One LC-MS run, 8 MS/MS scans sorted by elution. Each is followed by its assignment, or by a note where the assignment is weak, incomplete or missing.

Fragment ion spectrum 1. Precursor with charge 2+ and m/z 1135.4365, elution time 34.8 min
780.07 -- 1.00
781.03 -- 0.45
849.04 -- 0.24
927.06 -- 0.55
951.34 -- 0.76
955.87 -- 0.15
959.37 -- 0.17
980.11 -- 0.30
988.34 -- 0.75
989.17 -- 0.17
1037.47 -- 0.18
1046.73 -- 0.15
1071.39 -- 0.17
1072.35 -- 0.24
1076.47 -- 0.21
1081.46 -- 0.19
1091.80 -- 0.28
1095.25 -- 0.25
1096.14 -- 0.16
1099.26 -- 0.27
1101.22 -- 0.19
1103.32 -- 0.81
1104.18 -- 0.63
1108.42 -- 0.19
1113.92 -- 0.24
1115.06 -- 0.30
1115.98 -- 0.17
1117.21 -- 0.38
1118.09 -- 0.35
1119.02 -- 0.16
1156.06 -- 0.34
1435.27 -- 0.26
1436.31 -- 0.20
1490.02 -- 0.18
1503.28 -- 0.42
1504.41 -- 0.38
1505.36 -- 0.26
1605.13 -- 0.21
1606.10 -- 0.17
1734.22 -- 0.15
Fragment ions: 780.07 is y8, 927.06 is y9, 1099.26 is y11, 1156.06 is y12, 1605.13 is y16, 988.34 is y22++, 1113.92 is b12, 1490.02 is b16, 781.03 is y8 isotope, 1606.10 is y16 isotope
Match: MYGGGAGAGM(ox)NMGGDM(ox)PGGDYSGK
Probability correct: 0.60
Not ruled out: MYGGGAGAGMNM(ox)GGDM(ox)PGGDYSGK, 0.25; anything else, 0.15
Too few site-determining ions to place the modification firmly.
Measured neutral mass: 2268.858 Da

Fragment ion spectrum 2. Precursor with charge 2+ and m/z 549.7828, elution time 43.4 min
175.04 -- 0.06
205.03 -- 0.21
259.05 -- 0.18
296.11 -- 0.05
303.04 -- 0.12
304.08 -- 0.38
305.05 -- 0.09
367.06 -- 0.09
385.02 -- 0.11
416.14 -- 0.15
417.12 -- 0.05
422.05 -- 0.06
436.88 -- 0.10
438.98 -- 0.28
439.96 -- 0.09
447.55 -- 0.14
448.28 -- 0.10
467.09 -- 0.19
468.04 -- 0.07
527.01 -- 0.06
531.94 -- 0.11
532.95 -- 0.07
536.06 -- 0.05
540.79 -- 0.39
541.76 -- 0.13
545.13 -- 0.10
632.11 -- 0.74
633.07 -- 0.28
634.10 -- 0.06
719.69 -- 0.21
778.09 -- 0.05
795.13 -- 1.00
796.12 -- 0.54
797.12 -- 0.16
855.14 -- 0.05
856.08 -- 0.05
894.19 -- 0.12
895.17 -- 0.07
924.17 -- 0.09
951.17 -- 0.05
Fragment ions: 175.04 is y1, 303.04 is y2, 416.14 is y3, 545.13 is y4, 632.11 is y5, 795.13 is y6, 894.19 is y7, 447.55 is y7++, 951.17 is y8, 205.03 is b2, 304.08 is b3, 467.09 is b4, 924.17 is b8, 527.01 is y4-H2O, 536.06 is b5-H2O, 540.79 is precursor-H2O++, 417.12 is y3 isotope, 468.04 is b4 isotope, 633.07 is y5 isotope, 895.17 is y7 isotope
Match: FGVYSELQR
Probability correct: 0.99
Chemical formula: C50H75N13O15
Mass error: +0.4 ppm
Measured neutral mass: 1097.551 Da

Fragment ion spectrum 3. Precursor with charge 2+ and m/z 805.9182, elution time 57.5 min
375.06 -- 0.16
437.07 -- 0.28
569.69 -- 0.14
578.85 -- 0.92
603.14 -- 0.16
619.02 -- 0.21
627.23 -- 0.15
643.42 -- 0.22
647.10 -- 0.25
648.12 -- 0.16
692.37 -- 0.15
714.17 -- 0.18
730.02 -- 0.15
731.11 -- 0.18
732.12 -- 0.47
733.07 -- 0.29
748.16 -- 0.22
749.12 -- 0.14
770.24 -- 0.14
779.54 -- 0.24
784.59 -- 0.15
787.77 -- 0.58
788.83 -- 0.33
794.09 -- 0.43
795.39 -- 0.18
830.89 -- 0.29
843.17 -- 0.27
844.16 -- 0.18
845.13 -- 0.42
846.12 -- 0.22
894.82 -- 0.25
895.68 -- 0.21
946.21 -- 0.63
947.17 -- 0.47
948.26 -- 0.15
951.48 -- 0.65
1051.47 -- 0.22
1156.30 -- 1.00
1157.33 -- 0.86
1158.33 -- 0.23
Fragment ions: 375.06 is y3, 603.14 is y5, 732.12 is y6, 845.13 is y7, 946.21 is y8, 1156.30 is y10, 578.85 is y10++, 643.42 is y11++, 714.17 is y6-H2O, 437.07 is b4-H2O, 647.10 is b6-H2O, 748.16 is b7-H2O, 846.12 is y7 isotope, 947.17 is y8 isotope, 1157.33 is y10 isotope
Match: EPVEPLTIEEVAER
Probability correct: 0.95
Chemical formula: C70H115N17O26
Mass error: +1.2 ppm
Measured neutral mass: 1609.822 Da

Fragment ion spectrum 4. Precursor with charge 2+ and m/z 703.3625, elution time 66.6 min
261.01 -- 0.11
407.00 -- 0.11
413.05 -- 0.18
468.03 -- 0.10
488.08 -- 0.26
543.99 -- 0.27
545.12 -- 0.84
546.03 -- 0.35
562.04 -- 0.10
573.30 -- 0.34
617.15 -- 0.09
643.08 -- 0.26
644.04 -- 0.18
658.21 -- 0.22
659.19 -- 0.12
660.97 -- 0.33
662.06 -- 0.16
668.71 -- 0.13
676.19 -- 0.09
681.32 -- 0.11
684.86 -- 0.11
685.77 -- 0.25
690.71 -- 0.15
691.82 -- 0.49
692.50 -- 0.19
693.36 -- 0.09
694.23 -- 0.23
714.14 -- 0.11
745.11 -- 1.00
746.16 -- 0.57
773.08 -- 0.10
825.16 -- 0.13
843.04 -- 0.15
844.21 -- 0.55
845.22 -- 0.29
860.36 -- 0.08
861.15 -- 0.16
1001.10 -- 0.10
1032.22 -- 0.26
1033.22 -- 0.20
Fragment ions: 488.08 is y4, 545.12 is y5, 658.21 is y6, 745.11 is y7, 844.21 is y8, 1032.22 is y10, 573.30 is y11++, 261.01 is b2, 562.04 is b5, 660.97 is b6, 861.15 is b8, 413.05 is b4-H2O, 543.99 is b5-H2O, 643.08 is b6-H2O, 843.04 is b8-H2O, 694.23 is precursor-H2O++, 546.03 is y5 isotope, 659.19 is y6 isotope, 662.06 is b6 isotope, 746.16 is y7 isotope, 845.22 is y8 isotope
Match: EMIGMVSIGDVVR
Probability correct: 0.99
Chemical formula: C59H104N16O19S2
Mass error: -0.0 ppm
Measured neutral mass: 1404.710 Da

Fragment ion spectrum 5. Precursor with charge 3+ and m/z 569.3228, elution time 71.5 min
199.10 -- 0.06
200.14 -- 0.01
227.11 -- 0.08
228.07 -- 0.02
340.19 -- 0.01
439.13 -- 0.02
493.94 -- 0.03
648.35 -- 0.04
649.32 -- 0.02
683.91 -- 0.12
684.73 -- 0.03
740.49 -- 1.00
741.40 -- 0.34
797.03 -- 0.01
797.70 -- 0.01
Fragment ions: 648.35 is y12++, 683.91 is y13++, 740.49 is y14++, 493.94 is y14+++, 227.11 is b2, 199.10 is a2
Match: LILADIQDDLGHALAK
Probability correct: 0.90
Chemical formula: C76H128N20O24
Mass error: +3.2 ppm
Measured neutral mass: 1704.947 Da

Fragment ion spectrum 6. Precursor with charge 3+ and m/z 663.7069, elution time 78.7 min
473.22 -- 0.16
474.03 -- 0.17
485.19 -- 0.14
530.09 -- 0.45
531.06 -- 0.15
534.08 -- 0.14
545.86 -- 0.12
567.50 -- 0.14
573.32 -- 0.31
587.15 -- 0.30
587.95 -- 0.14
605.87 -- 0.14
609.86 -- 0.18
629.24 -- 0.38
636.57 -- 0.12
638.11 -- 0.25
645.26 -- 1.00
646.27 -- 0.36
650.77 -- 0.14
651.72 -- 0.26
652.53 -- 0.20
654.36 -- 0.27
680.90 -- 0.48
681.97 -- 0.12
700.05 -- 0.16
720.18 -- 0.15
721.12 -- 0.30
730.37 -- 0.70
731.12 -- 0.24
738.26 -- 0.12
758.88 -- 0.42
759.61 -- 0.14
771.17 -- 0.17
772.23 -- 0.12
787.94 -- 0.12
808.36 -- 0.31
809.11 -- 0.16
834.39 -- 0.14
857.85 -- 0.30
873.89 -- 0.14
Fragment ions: 473.22 is y4, 530.09 is y5, 629.24 is y6, 700.05 is y7, 771.17 is y8, 605.87 is y12++, 545.86 is b9++, 609.86 is b10++, 645.26 is b11++, 680.90 is b12++, 730.37 is b13++, 758.88 is b14++, 857.85 is b16++, 808.36 is y15++ or b15++, 531.06 is y5 isotope
Match: LPYEYLTPLQAAVGVVQK
Probability correct: 0.80
Not ruled out: IPYEYLTPLQAAVGVVQK, 0.10
I/L variants: identical fragment masses.
Measured neutral mass: 1988.099 Da

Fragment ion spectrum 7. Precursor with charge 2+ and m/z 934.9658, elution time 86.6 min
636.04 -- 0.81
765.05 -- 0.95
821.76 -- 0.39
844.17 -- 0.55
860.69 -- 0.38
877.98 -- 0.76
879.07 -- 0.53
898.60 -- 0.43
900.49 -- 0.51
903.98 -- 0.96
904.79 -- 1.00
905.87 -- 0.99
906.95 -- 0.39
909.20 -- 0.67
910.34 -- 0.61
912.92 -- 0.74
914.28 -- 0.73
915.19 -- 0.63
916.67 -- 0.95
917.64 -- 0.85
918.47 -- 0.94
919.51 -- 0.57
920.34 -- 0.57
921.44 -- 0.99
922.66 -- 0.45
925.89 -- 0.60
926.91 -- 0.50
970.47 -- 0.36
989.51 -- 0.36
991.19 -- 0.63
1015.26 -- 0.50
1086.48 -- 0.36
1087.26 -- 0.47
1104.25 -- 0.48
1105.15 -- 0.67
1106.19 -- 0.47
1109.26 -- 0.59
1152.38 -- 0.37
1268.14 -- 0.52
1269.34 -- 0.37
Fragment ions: 636.04 is y5, 765.05 is y6, 877.98 is y7, 991.19 is y8, 1105.15 is y9, 1268.14 is y10, 821.76 is y13++, 1104.25 is b9, 925.89 is precursor-H2O++, 879.07 is y7 isotope, 1106.19 is y9 isotope, 1269.34 is y10 isotope
Match: ILFNLYNLLEDEC(cam)GR
Probability correct: 0.99
Chemical formula: C83H129N21O26S
Mass error: +1.7 ppm
Measured neutral mass: 1867.917 Da

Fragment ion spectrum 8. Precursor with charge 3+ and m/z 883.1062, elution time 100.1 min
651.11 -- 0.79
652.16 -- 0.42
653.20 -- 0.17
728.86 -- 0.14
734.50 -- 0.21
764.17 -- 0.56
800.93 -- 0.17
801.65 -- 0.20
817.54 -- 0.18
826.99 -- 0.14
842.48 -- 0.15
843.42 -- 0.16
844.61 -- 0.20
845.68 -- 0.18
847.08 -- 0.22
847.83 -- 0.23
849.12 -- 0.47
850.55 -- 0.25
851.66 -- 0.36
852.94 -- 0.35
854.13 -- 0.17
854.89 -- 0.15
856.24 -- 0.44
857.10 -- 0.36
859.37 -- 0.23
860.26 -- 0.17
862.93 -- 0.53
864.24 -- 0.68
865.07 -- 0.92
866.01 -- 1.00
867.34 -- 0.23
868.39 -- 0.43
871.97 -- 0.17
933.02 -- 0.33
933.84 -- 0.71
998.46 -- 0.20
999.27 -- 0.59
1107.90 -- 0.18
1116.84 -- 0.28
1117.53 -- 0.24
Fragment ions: 651.11 is y5, 764.17 is y6, 1117.53 is y20++, 999.27 is b18++, 652.16 is y5 isotope
Match: DIWPSNDEIAEVVQTSVLPEMFK
Probability correct: 0.35
Not ruled out: DIWPSNEEIAEVVQSSVLPEMFK, 0.25; anything else, 0.40
The evidence is split between these peptides.
Measured neutral mass: 2646.297 Da

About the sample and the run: The peptides result from digestion with trypsin. Fragmentation used: CID. Expect fragment mass errors of up to 0.5 m/z.